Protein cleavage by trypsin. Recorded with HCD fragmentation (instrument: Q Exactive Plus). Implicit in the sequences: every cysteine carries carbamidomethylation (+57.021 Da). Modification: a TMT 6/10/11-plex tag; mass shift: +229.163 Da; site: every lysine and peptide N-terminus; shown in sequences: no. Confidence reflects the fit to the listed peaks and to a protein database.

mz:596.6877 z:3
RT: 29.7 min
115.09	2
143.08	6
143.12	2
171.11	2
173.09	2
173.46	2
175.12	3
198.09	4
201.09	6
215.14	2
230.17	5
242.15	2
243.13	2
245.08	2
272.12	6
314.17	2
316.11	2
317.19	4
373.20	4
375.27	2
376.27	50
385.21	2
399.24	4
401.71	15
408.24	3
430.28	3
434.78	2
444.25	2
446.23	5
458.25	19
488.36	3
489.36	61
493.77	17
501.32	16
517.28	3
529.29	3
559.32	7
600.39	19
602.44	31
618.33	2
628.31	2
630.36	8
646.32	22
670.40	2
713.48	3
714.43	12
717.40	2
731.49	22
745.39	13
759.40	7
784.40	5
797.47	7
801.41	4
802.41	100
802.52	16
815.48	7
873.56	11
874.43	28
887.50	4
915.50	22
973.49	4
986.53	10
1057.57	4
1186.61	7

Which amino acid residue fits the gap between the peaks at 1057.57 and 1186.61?
Peak-to-peak difference 129.04; matches glutamate (E), residue mass 129.04.

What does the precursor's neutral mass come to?
The expression (m/z − 1.00728) × 3 evaluates to 1787.041 Da.

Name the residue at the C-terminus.
K (lysine).

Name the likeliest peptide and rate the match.
ASEEVGIAAELIK
Assignment confidence: secure
Runners-up: none

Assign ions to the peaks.
int(AA-CO)	115.09
int(AA)	143.08
int(GI-CO)	143.12
int(GI)	171.11
int(AE-CO)	173.09
int(AE)	201.09
int(EL-CO)	215.14
whole tag	230.17
int(GIA)	242.15
int(EL)	243.13
int(AAE)	272.12
int(AEL)	314.17
y1	376.27
int(IAAE)	385.21
y2	489.36
b3	517.28
y3	602.44
a4	618.33
b4-H2O	628.31
b4	646.32
y4-H2O	713.48
a5	717.40
y4	731.49
b5	745.39
b6-H2O	784.40
b6	802.41
y5	802.52
y6	873.56
a7	887.50
b7	915.50
b8	986.53
b9	1057.57
b10	1186.61
Further peaks fit a co-eluting peptide: SIAVNTVDEALEAAR (3+, m/z 596.66): y1 175.12, y3 317.19, b2 430.28, y4 446.23, b3 501.32, y5 559.32, b4 600.39, y6 630.36, b5 714.43, y7 759.40, b6 815.48, y8 874.43, y9 973.49